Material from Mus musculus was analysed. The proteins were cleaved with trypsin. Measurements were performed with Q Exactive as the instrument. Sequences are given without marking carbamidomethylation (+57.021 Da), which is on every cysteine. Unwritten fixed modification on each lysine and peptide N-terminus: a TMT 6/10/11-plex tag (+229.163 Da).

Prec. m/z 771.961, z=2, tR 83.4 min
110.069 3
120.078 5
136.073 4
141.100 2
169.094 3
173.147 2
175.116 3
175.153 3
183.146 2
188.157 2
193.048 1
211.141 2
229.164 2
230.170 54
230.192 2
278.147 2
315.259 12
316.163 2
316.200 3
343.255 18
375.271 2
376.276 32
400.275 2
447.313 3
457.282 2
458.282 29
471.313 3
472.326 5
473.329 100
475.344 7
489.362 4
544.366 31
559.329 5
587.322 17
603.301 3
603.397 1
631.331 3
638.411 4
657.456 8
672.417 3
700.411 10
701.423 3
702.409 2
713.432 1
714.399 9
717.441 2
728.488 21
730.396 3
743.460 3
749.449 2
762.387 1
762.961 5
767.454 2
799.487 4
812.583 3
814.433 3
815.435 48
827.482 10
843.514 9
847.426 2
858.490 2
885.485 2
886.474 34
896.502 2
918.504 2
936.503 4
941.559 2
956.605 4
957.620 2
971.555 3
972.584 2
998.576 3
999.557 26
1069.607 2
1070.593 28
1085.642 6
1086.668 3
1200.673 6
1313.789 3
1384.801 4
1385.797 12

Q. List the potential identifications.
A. IDELDAIAPK [very strong]

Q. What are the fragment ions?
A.
230.17	tag ion
315.26	a1+
343.26	b1+
376.28	y1+
458.28	b2+
473.33	y2+
544.37	y3+
559.33	a3+
587.32	b3+
657.46	y4+
672.42	a4+
700.41	b4+
728.49	y5+
762.96	parent-H2O++
815.44	b5+
843.51	y6+
886.47	b6+
956.61	y7+
999.56	b7+
1070.59	b8+
1085.64	y8+
1200.67	y9+

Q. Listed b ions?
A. b1, b2, b3, b4, b5, b6, b7 and b8.

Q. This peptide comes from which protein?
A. Transitional endoplasmic reticulum ATPase (Vcp, Q01853), residues 303 to 312.